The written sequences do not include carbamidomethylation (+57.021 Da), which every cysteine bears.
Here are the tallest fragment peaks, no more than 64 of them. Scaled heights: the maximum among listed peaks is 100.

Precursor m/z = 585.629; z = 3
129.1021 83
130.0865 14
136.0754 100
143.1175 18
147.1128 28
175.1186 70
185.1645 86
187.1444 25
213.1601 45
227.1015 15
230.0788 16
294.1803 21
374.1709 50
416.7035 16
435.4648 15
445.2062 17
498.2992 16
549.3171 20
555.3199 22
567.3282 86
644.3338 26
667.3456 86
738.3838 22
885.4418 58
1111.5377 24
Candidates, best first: {"IVVAM[Oxidation]NPEFAPFEFK": 0.99}
PTMs: oxidation on M5
Calculated mass: 1753.8749 Da
Matched intensity: 59%
Bonds covered: 7 of 14
Protein match: Transporter substrate-binding domain-containing protein (IGS65_004050, A0AAX1K4K2)
Organism: Streptococcus mutans
Residues whose order the peaks leave open: I1-V2, V3-N6, P7-E8, P11-E13
Peak identities: y1-H2O 129.10, y1-NH3 130.09, y1 147.11, a2 185.16, b2 213.16, internal PE 227.10, y2 294.18, internal PEF 374.17, internal PEFA 445.21, b6 644.33, y5 667.35, y6 738.38, y7 885.44, y9 1111.54

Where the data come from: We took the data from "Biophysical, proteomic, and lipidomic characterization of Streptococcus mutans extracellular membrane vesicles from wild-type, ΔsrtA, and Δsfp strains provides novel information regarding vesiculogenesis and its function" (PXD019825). The sample derives from Streptococcus mutans serotype C. Sample details: material: cytoplasmic membrane; medium: Terleckyj defined medium; genotype: srtA deletion. Protease for the digest: trypsin. MS/MS acquired on Q Exactive HF.